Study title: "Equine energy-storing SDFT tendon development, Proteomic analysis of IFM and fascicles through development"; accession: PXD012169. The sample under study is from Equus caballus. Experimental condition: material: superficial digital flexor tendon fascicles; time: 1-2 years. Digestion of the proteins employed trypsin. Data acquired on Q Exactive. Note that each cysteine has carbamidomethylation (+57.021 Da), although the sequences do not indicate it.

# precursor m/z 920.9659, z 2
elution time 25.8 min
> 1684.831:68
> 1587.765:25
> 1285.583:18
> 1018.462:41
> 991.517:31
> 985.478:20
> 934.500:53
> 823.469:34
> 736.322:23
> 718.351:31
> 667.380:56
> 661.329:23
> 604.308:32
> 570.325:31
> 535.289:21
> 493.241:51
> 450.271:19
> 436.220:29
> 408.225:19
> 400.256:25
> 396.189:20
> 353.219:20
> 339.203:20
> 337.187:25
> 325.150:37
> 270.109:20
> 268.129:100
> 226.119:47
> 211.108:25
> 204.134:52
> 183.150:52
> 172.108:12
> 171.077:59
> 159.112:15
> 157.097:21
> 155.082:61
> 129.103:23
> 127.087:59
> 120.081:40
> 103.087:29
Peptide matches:
  VGPP(+15.99)GPSGNAGPP(+15.99)GPP(+15.99)GPVGK, 0.20
  VGPPGP(+15.99)SGNAGPP(+15.99)GPP(+15.99)GPVGK, 0.20
  anything else, 0.60
Neutral mass: 1839.917 Da
Explained peaks for the first candidate: 129.103 = a2 | 157.097 = b2 | 204.134 = y2 | 226.119 = internal AGP | 268.129 = internal GPP(+15.99) | 325.150 = internal GPP(+15.99)G | 400.256 = y4 | 570.325 = y6 | 667.380 = y7 | 934.500 = y10 | 991.517 = y11 | 1587.765 = y18 | 1684.831 = y19